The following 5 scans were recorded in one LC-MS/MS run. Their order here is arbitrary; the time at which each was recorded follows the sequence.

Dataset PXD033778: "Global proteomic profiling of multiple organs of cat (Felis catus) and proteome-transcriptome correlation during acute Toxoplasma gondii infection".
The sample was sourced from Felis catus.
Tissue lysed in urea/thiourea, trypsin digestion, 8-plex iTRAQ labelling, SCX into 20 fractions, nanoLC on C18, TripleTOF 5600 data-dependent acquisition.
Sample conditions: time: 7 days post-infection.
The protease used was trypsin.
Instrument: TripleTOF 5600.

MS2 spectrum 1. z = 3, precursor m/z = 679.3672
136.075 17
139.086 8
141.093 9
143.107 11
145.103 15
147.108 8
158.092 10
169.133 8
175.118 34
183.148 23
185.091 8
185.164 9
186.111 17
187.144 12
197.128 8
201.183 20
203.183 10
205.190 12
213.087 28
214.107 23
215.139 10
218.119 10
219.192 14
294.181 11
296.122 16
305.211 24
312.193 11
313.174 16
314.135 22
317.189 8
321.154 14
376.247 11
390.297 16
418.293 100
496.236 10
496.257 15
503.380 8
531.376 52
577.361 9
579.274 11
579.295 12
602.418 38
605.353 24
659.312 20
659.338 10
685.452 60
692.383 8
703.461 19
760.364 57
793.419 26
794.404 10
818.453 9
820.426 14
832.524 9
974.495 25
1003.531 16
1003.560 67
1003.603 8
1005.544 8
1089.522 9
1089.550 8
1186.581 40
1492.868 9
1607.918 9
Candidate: (itraq8)-LIATFPDTLTYSAYR - 0.99
Fragment assignments: 418.293 = b1; 685.452 = b4-H2O; 760.364 = y6; 531.376 = b2; 1186.581 = y10; 602.418 = b3; 175.118 = y1; 213.087 = internal-PD; 974.495 = y8; 305.211 = whole tag; 314.135 = internal-PDT; 659.312 = y5; 703.461 = b4; 136.075 = immonium Y; 390.297 = a1; 296.122 = internal-PDT-H2O; 496.257 = y4; 321.154 = y2-NH3; 187.144 = internal-TL-CO; 158.092 = y1-NH3; 215.139 = internal-TL; 1089.522 = y9; 832.524 = b5-H2O; 503.380 = a2; 185.091 = internal-PD-CO; 197.128 = internal-TL-H2O
Eluted at 47.1 min

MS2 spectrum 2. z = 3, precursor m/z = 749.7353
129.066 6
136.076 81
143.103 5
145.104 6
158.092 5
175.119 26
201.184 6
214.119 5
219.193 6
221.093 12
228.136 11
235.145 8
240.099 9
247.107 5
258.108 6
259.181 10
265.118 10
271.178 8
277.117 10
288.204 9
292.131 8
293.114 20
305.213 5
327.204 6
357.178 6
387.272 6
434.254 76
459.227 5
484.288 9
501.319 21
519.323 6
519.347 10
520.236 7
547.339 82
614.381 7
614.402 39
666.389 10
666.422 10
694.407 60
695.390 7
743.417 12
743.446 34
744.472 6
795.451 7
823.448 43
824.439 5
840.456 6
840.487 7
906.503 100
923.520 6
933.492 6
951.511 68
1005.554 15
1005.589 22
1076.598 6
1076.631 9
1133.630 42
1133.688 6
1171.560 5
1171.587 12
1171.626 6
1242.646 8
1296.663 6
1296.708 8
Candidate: (itraq8)-ELFEQYGAVYEINVLR - 0.99
Fragment assignments: 906.503 = y7; 547.339 = b2; 136.076 = immonium Y; 434.254 = b1; 951.511 = b5; 694.407 = b3; 823.448 = b4; 1133.630 = y10; 614.402 = y5; 743.446 = y6; 175.119 = y1; 1005.589 = y8; 501.319 = y4; 293.114 = internal-YE; 1171.587 = b7; 221.093 = internal-YG; 228.136 = internal-IN; 265.118 = internal-YE-CO; 519.347 = a2; 666.422 = a3; 277.117 = internal-FE; 240.099 = internal-EQ-H2O; 484.288 = y4-NH3; 288.204 = y2; 1242.646 = b8; 292.131 = internal-QY; 271.178 = y2-NH3; 1296.708 = y11; 795.451 = a4; 129.066 = internal-GA; 933.492 = b5-H2O; 327.204 = internal-INV; 923.520 = a5; 357.178 = internal-EIN; 1076.598 = y9; 387.272 = y3; 258.108 = internal-EQ; 305.213 = whole tag; 214.119 = internal-NV; 158.092 = y1-NH3
Eluted at 49.0 min

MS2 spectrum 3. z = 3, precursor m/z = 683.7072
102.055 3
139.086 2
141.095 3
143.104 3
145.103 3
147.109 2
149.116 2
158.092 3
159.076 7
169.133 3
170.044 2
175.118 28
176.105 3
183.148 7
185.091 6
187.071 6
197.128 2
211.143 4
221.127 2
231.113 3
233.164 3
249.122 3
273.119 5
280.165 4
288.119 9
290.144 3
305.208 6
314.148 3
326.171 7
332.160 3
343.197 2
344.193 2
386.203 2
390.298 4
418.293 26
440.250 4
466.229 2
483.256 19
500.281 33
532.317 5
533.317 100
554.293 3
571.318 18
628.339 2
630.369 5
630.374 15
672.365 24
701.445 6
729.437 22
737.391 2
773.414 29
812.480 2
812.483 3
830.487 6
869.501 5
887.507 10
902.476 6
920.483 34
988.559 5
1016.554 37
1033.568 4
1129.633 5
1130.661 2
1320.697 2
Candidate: (itraq8)-IDPVTGEIFTTAPLDR - 0.99
Fragment assignments: 533.317 = b2; 1016.554 = b7; 920.483 = y8; 500.281 = y4; 773.414 = y7; 175.118 = y1; 418.293 = b1; 672.365 = y6; 729.437 = b4; 483.256 = y4-NH3; 571.318 = y5; 630.374 = b3; 887.507 = b6; 288.119 = internal-TGE; 183.148 = internal-PL-CO; 326.171 = internal-PLD; 159.076 = internal-TG; 830.487 = b5; 187.071 = internal-GE; 701.445 = a4; 902.476 = y8-H2O; 988.559 = a7; 1129.633 = b8; 869.501 = b6-H2O; 273.119 = y2-NH3; 390.298 = a1; 1033.568 = y9; 211.143 = internal-PL; 812.483 = b5-H2O; 169.133 = internal-PV-CO; 231.113 = internal-FT-H2O; 158.092 = y1-NH3; 554.293 = y5-NH3; 249.122 = internal-FT; 102.055 = immonium E; 290.144 = y2; 197.128 = internal-PV; 221.127 = internal-FT-CO; 386.203 = y3-NH3
Eluted at 42.7 min

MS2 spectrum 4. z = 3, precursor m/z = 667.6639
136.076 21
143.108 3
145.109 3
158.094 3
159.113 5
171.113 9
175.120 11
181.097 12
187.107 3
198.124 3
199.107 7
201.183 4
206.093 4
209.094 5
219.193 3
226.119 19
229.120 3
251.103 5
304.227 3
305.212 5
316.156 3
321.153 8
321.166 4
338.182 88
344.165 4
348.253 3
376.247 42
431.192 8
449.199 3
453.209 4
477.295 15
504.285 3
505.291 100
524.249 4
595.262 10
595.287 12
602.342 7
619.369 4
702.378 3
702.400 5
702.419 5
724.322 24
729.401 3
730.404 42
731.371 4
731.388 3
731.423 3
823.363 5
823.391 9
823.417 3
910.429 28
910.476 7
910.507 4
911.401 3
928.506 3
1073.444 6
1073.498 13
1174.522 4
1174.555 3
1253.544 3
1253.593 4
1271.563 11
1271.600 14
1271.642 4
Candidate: (itraq8)-AEPQPTYSVEAADYR - 0.99
Fragment assignments: 505.291 = b2; 338.182 = y2; 730.404 = b4; 376.247 = b1; 910.429 = y8; 724.322 = y6; 136.076 = immonium Y; 226.119 = internal-PQ; 477.295 = a2; 1271.600 = y11; 1073.498 = y9; 595.287 = y5; 181.097 = internal-PT-H2O; 175.120 = y1; 823.391 = y7; 171.113 = internal-PT-CO; 321.153 = y2-NH3; 199.107 = internal-PT; 602.342 = b3; 251.103 = internal-YS; 305.212 = whole tag; 159.113 = internal-SV-CO; 910.507 = b6-H2O; 524.249 = y4; 1253.593 = y11-H2O; 453.209 = y3; 1174.522 = y10; 348.253 = a1; 158.094 = y1-NH3; 928.506 = b6; 187.107 = internal-SV; 198.124 = internal-PQ-CO; 229.120 = internal-VE
Eluted at 25.2 min

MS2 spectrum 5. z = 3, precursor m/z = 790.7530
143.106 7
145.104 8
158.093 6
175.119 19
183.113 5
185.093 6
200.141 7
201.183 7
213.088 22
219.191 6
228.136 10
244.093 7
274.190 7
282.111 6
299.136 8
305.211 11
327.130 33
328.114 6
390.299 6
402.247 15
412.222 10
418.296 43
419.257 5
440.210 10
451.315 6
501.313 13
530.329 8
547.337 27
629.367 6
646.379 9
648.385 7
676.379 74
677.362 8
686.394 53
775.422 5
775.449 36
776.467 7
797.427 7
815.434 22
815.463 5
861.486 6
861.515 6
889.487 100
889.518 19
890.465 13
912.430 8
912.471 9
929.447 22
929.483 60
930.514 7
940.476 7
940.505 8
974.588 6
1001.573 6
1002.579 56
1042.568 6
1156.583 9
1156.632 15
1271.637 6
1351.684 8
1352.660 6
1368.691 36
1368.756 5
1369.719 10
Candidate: (itraq8)-IEEVNLPDNINEGQVQVR - 0.99
Fragment assignments: 889.487 = b5; 676.379 = b3; 929.483 = y8; 1002.579 = b6; 686.394 = y6; 418.296 = b1; 775.449 = b4; 1368.691 = y12; 327.130 = internal-PDN; 547.337 = b2; 213.088 = internal-PD; 815.434 = y7; 175.119 = y1; 402.247 = y3; 501.313 = y4; 305.211 = whole tag; 228.136 = internal-NL; 912.471 = y16²⁺; 1351.684 = y12-NH3; 797.427 = y7-H2O; 648.385 = a3; 274.190 = y2; 200.141 = internal-NL-CO; 244.093 = internal-NE; 1271.637 = y11; 974.588 = a6; 1042.568 = y9; 390.299 = a1; 158.093 = y1-NH3; 185.093 = internal-PD-CO; 629.367 = y5
Eluted at 36.7 min